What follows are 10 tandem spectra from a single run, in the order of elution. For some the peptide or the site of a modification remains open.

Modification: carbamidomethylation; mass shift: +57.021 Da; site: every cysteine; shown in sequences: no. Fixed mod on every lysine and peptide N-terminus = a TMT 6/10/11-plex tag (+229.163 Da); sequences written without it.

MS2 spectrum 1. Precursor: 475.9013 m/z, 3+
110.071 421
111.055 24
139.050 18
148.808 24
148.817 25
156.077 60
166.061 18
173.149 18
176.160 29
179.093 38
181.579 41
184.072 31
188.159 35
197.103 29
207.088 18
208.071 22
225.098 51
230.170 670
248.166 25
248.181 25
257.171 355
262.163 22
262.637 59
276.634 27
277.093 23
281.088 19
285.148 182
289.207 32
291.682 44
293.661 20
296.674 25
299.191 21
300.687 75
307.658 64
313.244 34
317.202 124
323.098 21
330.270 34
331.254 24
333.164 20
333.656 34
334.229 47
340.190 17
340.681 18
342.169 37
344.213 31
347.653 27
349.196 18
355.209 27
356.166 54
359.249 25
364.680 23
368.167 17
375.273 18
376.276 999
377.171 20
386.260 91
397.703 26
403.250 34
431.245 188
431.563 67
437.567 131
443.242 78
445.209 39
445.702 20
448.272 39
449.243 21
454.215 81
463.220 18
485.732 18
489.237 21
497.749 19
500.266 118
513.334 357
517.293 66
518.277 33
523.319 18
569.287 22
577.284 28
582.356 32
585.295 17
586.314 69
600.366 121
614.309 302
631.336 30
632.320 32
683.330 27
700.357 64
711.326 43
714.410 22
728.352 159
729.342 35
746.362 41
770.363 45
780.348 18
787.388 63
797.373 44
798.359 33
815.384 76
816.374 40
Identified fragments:
376.276 → y1
513.334 → y2
257.171 → y2^2
600.366 → y3
300.687 → y3^2
714.410 → y4
317.202 → b1
431.245 → b2
359.249 → y1-NH3
582.356 → y3-H2O
291.682 → y3-H2O^2
349.196 → y4-NH3^2
449.243 → y6-H3PO4^2
500.266 → b3-H3PO4
614.309 → b4-H3PO4
728.352 → b5-H3PO4
815.384 → b6-H3PO4
289.207 → a1
403.250 → a2
443.242 → precursor-H3PO4^3
197.103 → int(SH-CO)
207.088 → int(SH-H2O)
225.098 → int(SH)
110.071 → immonium H
230.170 → tag ion
Candidate sequences: {"SNS[Phospho]NNSHK": 0.99}
Source protein: C2 domain-containing protein (PF3D7_0208100.1, O96168) | Order not shown by the fragments: S3-N4

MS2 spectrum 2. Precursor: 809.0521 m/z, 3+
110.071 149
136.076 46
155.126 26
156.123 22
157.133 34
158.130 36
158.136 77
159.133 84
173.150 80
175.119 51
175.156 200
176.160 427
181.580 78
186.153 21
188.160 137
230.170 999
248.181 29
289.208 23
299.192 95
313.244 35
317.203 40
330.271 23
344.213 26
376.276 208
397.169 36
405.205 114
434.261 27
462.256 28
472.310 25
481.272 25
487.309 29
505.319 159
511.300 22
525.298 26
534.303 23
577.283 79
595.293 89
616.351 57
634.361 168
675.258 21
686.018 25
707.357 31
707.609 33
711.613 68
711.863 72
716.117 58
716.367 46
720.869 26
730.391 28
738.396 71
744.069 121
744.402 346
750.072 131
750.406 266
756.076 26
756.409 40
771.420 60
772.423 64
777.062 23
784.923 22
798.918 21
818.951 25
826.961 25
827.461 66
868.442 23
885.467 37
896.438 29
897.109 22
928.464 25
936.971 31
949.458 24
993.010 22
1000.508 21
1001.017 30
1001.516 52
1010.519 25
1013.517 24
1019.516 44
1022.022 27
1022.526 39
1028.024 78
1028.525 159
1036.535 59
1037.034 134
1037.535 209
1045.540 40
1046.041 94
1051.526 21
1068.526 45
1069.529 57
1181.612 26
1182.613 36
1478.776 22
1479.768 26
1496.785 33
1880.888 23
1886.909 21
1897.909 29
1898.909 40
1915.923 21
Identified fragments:
376.276 → y1
505.319 → y2
634.361 → y3
771.420 → y4
885.467 → y5
397.169 → b1
675.258 → b3
487.309 → y2-H2O
616.351 → y3-H2O
868.442 → y5-NH3
1068.526 → y7-H3PO4
1181.612 → y8-H3PO4
826.961 → y10-H3PO4^2
462.256 → b2-H3PO4
577.283 → b3-H3PO4
110.071 → immonium H
136.076 → immonium Y
230.170 → tag ion
1069.529 → y7-H3PO4 iso1
1182.613 → y8-H3PO4 iso1
Candidate sequences: {"S[Phospho]YDNKIS[Phospho]NNHEEK": 0.99}
Source protein: Guanylate cyclase alpha (GCalpha, Q8IHY1) | Order not shown by the fragments: Y2-D3, N4-N8

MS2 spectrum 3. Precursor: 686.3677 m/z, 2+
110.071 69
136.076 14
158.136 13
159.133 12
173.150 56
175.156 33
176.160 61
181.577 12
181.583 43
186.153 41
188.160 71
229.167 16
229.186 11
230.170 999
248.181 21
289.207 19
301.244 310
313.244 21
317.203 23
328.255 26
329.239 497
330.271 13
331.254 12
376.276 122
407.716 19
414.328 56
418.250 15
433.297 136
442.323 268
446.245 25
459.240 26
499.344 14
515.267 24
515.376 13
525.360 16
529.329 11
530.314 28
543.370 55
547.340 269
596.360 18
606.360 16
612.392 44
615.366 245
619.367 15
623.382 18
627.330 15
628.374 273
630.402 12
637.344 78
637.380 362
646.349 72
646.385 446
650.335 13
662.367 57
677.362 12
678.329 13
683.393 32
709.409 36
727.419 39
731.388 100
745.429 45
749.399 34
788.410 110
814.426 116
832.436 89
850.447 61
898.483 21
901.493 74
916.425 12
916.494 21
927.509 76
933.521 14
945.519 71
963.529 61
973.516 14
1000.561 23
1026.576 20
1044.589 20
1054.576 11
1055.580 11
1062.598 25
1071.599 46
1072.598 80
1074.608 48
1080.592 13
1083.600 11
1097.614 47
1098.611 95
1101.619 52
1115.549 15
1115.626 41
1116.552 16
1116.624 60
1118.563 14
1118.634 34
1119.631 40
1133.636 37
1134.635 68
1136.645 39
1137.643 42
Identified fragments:
376.276 → y1
433.297 → y2
547.340 → y3
662.367 → y4
329.239 → b1
442.323 → b2
543.370 → b3
529.329 → y3-H2O
530.314 → y3-NH3
731.388 → y5-H3PO4
832.436 → y6-H3PO4
945.519 → y7-H3PO4
525.360 → b3-H2O
612.392 → b4-H3PO4
727.419 → b5-H3PO4
898.483 → b7-H3PO4
301.244 → a1
414.328 → a2
515.376 → a3
637.380 → precursor-H3PO4^2
677.362 → precursor-H2O^2
230.170 → tag ion
Candidate sequences: {"VITS[Phospho]DNGK": 0.90, "VIT[Phospho]SDNGK": 0.10}
Source protein: Trophozoite exported protein 1 (TEX1, Q6LFN2) | Order not shown by the fragments: none

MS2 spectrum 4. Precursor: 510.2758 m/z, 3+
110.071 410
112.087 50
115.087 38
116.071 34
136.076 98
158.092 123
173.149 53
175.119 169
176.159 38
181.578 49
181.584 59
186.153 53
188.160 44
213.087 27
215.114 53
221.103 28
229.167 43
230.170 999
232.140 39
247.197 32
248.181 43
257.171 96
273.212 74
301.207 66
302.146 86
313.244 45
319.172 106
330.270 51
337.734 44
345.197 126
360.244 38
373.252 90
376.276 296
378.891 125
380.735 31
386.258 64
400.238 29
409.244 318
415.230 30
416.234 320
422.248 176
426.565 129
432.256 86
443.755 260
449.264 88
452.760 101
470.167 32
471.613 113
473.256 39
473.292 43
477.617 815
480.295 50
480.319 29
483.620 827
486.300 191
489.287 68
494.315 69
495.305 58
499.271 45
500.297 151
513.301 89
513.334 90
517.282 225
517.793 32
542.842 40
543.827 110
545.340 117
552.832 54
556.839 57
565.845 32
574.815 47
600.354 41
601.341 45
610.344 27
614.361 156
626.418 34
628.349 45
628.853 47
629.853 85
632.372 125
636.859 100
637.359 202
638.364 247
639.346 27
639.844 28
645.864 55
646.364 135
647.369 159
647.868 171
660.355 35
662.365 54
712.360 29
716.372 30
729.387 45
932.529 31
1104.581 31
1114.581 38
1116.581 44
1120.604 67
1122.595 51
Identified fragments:
175.119 → y1
232.140 → y2
319.172 → y3
432.256 → y4
545.340 → y5
345.197 → b1
409.244 → b3^2
158.092 → y1-NH3
215.114 → y2-NH3
302.146 → y3-NH3
415.230 → y4-NH3
614.361 → y6-H3PO4
729.387 → y7-H3PO4
543.827 → y8-H3PO4^2
400.238 → b3-H2O^2
443.755 → b4-H3PO4^2
500.297 → b5-H3PO4^2
556.839 → b6-H3PO4^2
600.354 → b7-H3PO4^2
477.617 → precursor-H3PO4^3
112.087 → immonium R-NH3
230.170 → tag ion
Candidate sequences: {"DKDS[Phospho]IISGR": 0.99}
Source protein: Uncharacterized protein (PF3D7_1435600, Q8ILA8) | Order not shown by the fragments: K2-D3

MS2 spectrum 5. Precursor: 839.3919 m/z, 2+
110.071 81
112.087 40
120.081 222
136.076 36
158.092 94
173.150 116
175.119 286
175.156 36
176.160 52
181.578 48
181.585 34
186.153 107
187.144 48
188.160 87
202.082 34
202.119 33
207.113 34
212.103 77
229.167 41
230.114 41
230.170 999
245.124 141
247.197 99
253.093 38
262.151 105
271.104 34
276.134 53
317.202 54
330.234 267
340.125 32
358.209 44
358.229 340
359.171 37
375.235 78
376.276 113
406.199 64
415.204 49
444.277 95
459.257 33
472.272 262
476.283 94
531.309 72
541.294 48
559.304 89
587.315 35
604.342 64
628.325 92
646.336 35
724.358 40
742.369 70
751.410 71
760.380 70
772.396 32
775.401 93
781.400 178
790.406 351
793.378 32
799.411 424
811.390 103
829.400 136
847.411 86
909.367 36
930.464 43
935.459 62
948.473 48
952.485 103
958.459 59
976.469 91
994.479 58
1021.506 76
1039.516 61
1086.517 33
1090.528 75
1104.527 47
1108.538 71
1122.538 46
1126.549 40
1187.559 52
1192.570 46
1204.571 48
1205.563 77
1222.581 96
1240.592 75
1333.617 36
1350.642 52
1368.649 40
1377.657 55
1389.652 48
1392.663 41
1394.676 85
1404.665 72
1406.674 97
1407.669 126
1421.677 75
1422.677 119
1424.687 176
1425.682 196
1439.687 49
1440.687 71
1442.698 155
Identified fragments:
175.119 → y1
262.151 → y2
375.235 → y3
476.283 → y4
604.342 → y5
751.410 → y6
952.485 → y8
358.229 → b1
472.272 → b2
559.304 → b3
158.092 → y1-NH3
245.124 → y2-NH3
358.209 → y3-NH3
459.257 → y4-NH3
587.315 → y5-NH3
935.459 → y8-NH3
1021.506 → y9-H3PO4
1108.538 → y10-H3PO4
1222.581 → y11-H3PO4
541.294 → b3-H2O
628.325 → b4-H3PO4
742.369 → b5-H3PO4
829.400 → b6-H3PO4
909.367 → b6-H2O
976.469 → b7-H3PO4
1104.527 → b8-H3PO4
330.234 → a1
444.277 → a2
531.309 → a3
790.406 → precursor-H3PO4^2
112.087 → immonium R-NH3
120.081 → immonium F
230.170 → tag ion
Candidate sequences: {"QNSS[Phospho]NSFQTLSR": 0.55, "QNS[Phospho]SNSFQTLSR": 0.25, "QNSSNS[Phospho]FQTLSR": 0.15}
Source protein: AP-3 complex subunit mu, putative (PF3D7_1440700, Q8IL63)

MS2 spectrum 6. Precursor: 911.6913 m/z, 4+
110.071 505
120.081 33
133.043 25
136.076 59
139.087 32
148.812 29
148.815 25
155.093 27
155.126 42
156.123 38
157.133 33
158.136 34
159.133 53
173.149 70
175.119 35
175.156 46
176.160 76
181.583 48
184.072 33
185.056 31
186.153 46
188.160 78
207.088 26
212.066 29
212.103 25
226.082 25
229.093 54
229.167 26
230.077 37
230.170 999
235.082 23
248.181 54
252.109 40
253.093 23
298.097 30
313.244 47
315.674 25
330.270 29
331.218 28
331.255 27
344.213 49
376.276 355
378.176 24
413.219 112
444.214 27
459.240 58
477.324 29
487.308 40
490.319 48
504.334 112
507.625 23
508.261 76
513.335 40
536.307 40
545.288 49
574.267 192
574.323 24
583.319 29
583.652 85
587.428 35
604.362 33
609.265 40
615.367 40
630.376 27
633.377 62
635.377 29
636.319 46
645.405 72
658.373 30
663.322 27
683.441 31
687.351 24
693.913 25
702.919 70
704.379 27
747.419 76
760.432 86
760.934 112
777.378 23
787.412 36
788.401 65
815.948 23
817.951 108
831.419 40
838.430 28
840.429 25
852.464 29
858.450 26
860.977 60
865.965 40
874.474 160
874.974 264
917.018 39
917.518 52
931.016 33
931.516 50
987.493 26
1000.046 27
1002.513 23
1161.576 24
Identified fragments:
376.276 → y1
504.334 → y2
633.377 → y3
747.419 → y4
331.218 → b1
645.405 → b5^2
702.919 → b6^2
760.432 → b7^2
874.474 → b9^2
583.319 → b9^3
931.016 → b10^2
487.308 → y2-NH3
615.367 → y3-H2O
858.450 → y5-H2O
987.493 → y6-NH3
693.913 → b6-H2O^2
865.965 → b9-NH3^2
110.071 → immonium H
133.043 → immonium C(cam)
230.170 → tag ion
760.934 → b7^2 iso1
874.974 → b9^2 iso1
931.516 → b10^2 iso1
Candidate sequences: {"TKKEDDDNNIHCNNS[Phospho]SQENEQK": 0.50, "TKKEDDDNNIHCNNSS[Phospho]QENEQK": 0.40}
Source protein: Splicing factor 1 (PF3D7_1321700, Q8IE99)

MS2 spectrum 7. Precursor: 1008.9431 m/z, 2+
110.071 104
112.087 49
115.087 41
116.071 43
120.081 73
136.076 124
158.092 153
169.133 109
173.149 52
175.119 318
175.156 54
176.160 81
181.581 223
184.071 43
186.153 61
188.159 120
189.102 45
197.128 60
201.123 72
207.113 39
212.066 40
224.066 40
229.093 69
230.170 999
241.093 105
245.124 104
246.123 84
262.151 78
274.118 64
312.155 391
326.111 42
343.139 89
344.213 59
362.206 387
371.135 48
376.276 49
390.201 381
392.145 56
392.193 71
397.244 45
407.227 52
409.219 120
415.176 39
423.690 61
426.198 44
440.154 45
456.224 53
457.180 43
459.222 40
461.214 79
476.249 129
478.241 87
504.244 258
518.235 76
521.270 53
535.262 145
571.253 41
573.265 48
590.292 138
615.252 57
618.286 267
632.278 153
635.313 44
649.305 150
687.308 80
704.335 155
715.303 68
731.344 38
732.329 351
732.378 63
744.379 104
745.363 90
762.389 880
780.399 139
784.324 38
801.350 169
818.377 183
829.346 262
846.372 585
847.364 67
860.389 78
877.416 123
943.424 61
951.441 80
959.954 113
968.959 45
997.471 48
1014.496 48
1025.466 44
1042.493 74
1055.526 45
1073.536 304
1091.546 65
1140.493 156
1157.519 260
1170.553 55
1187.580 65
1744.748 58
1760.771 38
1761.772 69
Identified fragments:
175.119 → y1
262.151 → y2
409.219 → y3
390.201 → b1
504.244 → b2
618.286 → b3
732.329 → b4
846.372 → b5
943.424 → b6
1042.493 → b7
1157.519 → b8
158.092 → y1-NH3
245.124 → y2-NH3
392.193 → y3-NH3
478.241 → y4-H3PO4
535.262 → y5-H3PO4
649.305 → y6-H3PO4
762.389 → y7-H3PO4
877.416 → y8-H3PO4
1073.536 → y10-H3PO4
1187.580 → y11-H3PO4
715.303 → b4-NH3
829.346 → b5-NH3
1025.466 → b7-NH3
1140.493 → b8-NH3
362.206 → a1
476.249 → a2
590.292 → a3
704.335 → a4
818.377 → a5
1014.496 → a7
959.954 → precursor-H3PO4^2
169.133 → int(PV-CO)
197.128 → int(PV)
229.093 → int(NN)
312.155 → int(PVD)
426.198 → int(NPVD)
457.180 → int(NNNN)
112.087 → immonium R-NH3
120.081 → immonium F
230.170 → tag ion
Candidate sequences: {"CNNNNPVDINGS[Phospho]FSR": 0.99}
Source protein: Uncharacterized protein (PF3D7_0707500, Q8IC14) | Order not shown by the fragments: I9-S12

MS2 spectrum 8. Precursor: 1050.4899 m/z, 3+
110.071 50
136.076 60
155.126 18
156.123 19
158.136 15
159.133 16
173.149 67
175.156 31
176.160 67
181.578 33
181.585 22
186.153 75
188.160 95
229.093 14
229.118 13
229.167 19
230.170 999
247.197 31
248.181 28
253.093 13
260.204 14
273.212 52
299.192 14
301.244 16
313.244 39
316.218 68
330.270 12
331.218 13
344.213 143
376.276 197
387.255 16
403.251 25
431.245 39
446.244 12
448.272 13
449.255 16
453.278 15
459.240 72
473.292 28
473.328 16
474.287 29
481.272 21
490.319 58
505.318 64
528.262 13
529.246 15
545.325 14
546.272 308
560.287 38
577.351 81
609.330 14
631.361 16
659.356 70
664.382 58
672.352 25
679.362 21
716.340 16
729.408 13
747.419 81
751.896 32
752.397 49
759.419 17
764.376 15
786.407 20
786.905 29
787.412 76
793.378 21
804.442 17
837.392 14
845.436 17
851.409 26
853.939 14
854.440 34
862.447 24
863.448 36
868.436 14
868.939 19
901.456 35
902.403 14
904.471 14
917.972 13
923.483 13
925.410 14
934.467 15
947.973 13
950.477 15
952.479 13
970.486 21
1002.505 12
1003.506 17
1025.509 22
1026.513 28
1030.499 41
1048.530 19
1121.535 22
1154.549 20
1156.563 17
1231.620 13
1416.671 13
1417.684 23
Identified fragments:
376.276 → y1
490.319 → y2
577.351 → y3
664.382 → y4
344.213 → b1
431.245 → b2
546.272 → b3
659.356 → b4
787.412 → b5
901.456 → b6
1030.499 → b7
751.896 → b9^2
473.292 → y2-NH3
747.419 → y5-CH4SO
862.447 → y6-CH4SO
1025.509 → y7-CH4SO
1154.549 → y8-CH4SO
528.262 → b3-H2O
529.246 → b3-NH3
786.407 → b10-H3PO4^2
316.218 → a1
403.251 → a2
631.361 → a4
759.419 → a5
1002.505 → a7
729.408 → int(QNEK)
136.076 → immonium Y
230.170 → tag ion
752.397 → b9^2 iso1
786.905 → b10-H3PO4^2 iso1
1026.513 → y7-CH4SO iso1
Candidate sequences: {"NSDIQNEKDS[Phospho]YVEYDM[Oxidation]SSNK": 0.60, "NSDIQNEKDSYVEY[Phospho]DM[Oxidation]SSNK": 0.20, "NSDIQNEKDSY[Phospho]VEYDM[Oxidation]SSNK": 0.15}
Source protein: Sentrin-specific protease 1 (PF3D7_1233900, Q8I583)

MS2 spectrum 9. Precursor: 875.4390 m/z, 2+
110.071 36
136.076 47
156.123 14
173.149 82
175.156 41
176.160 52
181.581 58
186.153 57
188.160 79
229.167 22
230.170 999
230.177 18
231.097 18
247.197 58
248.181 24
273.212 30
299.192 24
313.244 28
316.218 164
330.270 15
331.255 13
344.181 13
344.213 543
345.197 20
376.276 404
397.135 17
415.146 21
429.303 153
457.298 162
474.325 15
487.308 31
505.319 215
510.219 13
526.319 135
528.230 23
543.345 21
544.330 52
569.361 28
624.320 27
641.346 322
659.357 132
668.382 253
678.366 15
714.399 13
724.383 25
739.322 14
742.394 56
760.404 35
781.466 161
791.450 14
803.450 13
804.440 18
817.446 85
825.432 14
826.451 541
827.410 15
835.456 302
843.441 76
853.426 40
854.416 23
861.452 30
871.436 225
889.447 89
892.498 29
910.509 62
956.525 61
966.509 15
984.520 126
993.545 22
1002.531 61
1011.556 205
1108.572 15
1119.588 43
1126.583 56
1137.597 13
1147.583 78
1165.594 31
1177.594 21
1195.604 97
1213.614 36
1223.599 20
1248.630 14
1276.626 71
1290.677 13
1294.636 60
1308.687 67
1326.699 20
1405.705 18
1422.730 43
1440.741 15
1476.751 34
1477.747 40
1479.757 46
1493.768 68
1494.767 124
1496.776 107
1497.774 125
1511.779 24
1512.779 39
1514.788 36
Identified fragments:
376.276 → y1
505.319 → y2
668.382 → y3
781.466 → y4
910.509 → y5
1011.556 → y6
1126.583 → y7
344.213 → b1
457.298 → b2
739.322 → b4
487.308 → y2-H2O
892.498 → y5-H2O
993.545 → y6-H2O
1108.572 → y7-H2O
1195.604 → y8-H3PO4
1308.687 → y9-H3PO4
526.319 → b3-H3PO4
641.346 → b4-H3PO4
742.394 → b5-H3PO4
871.436 → b6-H3PO4
984.520 → b7-H3PO4
1147.583 → b8-H3PO4
1276.626 → b9-H3PO4
316.218 → a1
429.303 → a2
826.451 → precursor-H3PO4^2
231.097 → int(TE)
344.181 → int(TEL)
136.076 → immonium Y
230.170 → tag ion
Candidate sequences: {"NLS[Phospho]DTELYEK": 0.95}
Source protein: Rab-GAP TBC domain-containing protein (PF3D7_0323100, O97299) | Order not shown by the fragments: none

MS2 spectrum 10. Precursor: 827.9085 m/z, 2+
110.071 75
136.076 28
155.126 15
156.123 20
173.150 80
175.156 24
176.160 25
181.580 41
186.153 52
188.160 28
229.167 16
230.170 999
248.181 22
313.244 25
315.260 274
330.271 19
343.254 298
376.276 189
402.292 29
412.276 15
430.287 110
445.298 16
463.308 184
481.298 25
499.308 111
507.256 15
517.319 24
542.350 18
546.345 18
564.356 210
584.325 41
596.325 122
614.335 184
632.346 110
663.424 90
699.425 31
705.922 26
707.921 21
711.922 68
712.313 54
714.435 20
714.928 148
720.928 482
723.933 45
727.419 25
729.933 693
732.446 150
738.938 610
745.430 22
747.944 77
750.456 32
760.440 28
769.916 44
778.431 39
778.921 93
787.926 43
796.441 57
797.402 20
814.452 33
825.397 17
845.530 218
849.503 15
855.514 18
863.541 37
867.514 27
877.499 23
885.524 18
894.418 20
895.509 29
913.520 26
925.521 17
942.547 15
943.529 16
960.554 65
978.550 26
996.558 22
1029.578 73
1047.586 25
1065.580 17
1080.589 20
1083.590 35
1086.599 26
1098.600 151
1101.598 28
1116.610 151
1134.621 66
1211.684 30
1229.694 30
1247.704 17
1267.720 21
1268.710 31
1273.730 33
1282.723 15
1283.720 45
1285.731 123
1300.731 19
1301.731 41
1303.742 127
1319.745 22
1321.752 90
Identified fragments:
376.276 → y1
463.308 → y2
564.356 → y3
663.424 → y4
343.254 → b1
430.287 → b2
712.313 → b4
825.397 → b5
445.298 → y2-H2O
546.345 → y3-H2O
732.446 → y5-H3PO4
845.530 → y6-H3PO4
960.554 → y7-H3PO4
412.276 → b2-H2O
499.308 → b3-H3PO4
614.335 → b4-H3PO4
727.419 → b5-H3PO4
894.418 → b6-H3PO4
315.260 → a1
402.292 → a2
797.402 → a5
778.921 → precursor-H3PO4^2
230.170 → tag ion
Candidate sequences: {"ISS[Phospho]DIS[Phospho]VTSK": 0.80, "IS[Phospho]SDIS[Phospho]VTSK": 0.15}
Source protein: Uncharacterized protein (PF3D7_1207000, Q8I5X5)

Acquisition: The sample under study is from Plasmodium falciparum 3D7. The study examines the role of the calcium-dependent phosphatase PP7 in asexual blood-stage Plasmodium falciparum using a rapamycin-inducible DiCre gene disruption line. Schizonts from vehicle (DMSO) and rapamycin-treated PP7-HA:loxP parasites (five replicates each) were pooled into one TMT10plex set for phosphoproteomics, so each run mixes both conditions. Saponin-lysed schizont pellets, urea lysis, LysC/trypsin digestion, TMT10plex labelling and pooling, SMOAC (TiO2 then Fe-NTA) phosphopeptide enrichment, basic reversed-phase fractionation; Orbitrap Eclipse with HCD MS2 or SPS-MS3 acquisition. Proteins were subjected to digestion with trypsin. Mass spectrometer: Orbitrap Eclipse. Fragmentation method: HCD.